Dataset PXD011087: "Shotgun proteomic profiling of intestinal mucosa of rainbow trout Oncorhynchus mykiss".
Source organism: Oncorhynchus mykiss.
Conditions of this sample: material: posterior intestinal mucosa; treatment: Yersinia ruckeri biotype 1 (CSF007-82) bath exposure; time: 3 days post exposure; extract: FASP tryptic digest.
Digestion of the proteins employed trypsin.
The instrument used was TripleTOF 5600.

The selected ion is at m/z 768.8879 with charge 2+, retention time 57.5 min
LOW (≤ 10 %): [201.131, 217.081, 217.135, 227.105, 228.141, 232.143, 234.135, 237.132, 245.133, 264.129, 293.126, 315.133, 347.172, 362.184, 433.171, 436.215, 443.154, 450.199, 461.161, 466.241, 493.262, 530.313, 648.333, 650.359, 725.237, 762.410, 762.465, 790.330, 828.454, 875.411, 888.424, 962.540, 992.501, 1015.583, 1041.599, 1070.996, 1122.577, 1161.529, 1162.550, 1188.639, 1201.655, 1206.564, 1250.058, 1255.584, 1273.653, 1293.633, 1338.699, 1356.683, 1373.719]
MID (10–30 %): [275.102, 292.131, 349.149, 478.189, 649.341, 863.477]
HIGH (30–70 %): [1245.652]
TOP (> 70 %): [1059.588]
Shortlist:
* YQGEPVTLGVGGFGR, highly likely, 90%
Chemical formula: C69H105N19O21
Precursor error: -7.8 ppm
Intensity explained: 74%
Bonds covered: 9 of 14
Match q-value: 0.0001
Neutral mass: 1535.761 Da
Residues the ladder does not order: T7-L8, G9-V10, G11-F13, G14-R15
Annotation: 232.143 -> y2, 264.129 -> a2, 275.102 -> b2-NH3, 292.131 -> b2, 315.133 -> QGE internal, 349.149 -> b3, 362.184 -> y3-NH3, 450.199 -> a4, 461.161 -> b4-NH3, 478.189 -> b4, 493.262 -> y5, 649.341 -> y7, 863.477 -> y9, 962.540 -> y10, 1041.599 -> y11-H2O, 1059.588 -> y11, 1188.639 -> y12, 1245.652 -> y13, 1356.683 -> y14-NH3, 1373.719 -> y14